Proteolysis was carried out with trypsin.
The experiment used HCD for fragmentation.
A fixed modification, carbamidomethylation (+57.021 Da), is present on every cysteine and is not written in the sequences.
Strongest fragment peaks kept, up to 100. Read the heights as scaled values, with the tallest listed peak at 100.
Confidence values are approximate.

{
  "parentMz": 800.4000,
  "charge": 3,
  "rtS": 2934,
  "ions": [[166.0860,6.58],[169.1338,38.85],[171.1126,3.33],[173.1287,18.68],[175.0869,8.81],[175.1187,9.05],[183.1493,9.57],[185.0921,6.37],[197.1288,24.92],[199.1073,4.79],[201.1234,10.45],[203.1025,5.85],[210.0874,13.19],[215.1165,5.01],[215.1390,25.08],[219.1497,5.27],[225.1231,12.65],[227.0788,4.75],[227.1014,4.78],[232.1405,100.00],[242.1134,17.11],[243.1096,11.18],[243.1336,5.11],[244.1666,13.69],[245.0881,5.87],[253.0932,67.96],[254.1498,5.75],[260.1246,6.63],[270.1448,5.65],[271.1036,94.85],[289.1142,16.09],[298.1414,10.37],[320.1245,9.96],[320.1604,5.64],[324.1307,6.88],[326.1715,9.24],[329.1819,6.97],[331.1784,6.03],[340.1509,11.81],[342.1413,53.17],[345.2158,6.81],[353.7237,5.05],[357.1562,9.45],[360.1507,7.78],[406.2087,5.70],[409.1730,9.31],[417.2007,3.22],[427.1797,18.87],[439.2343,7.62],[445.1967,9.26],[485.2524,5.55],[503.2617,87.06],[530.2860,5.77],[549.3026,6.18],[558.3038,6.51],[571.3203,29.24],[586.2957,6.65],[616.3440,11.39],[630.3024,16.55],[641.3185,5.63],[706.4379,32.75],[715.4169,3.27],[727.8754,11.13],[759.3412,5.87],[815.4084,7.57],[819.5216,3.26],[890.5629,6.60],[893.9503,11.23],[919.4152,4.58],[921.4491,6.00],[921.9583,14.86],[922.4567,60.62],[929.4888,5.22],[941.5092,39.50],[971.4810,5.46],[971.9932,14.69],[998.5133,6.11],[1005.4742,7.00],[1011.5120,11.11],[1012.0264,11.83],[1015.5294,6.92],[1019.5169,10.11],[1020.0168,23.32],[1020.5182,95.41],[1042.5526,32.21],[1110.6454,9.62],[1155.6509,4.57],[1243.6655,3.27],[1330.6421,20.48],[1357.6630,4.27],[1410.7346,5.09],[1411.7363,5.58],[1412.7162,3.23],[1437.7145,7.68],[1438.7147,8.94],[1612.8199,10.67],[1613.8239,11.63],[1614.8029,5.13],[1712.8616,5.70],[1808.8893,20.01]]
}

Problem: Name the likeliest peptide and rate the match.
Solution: {"[+43.0058]-GSTAPVGGGAFPTIVEREPWDGR": "99%"}

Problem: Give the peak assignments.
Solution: y1 (175.1187) | y2 (232.1405) | y5 (630.3024) | y6 (759.3412) | y12^2 (727.8754) | y16^2 (893.9503) | y17^2 (922.4567) | y18^2 (971.9932) | y19^2 (1020.5182) | b3 (289.1142) | b4 (360.1507) | y2-NH3 (215.1165) | y12-NH3 (1437.7145) | y19-H2O^2 (1011.5120) | b3-H2O (271.1036) | b4-H2O (342.1413) | int. STA-H2O (242.1134) | int. GGGA (243.1096) | int. PVG (254.1498) | int. STA (260.1246) | int. TAP (270.1448) | y12-NH3 iso1 (1438.7147)

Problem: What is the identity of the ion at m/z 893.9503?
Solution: Ion: y16^2. m/z: 893.9503. Corresponds to the last 16 residues (GGAFPTIVEREPWDGR), charge 2+.

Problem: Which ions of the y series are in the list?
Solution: y1, y2, y5, y6, y12, y16, y17, y18 and y19.

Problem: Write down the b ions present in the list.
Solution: b3 and b4.

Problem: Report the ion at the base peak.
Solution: The signal at m/z 232.1405 corresponds to y2, namely the last 2 residues (GR), charge 1+.